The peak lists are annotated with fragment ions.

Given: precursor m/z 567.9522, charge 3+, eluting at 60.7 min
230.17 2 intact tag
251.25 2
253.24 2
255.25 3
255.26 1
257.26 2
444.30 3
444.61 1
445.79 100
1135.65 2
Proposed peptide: [TMT6plex]-TNYNDRYEEIR
ID confidence: tentative, 60%
Other contenders: nothing close
Measured neutral mass: 1700.835 Da

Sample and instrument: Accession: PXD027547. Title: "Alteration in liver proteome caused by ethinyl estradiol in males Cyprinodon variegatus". This sample is of Cyprinodon variegatus origin. The peptides come from proteins digested with trypsin. For these measurements the instrument was LTQ Orbitrap Elite.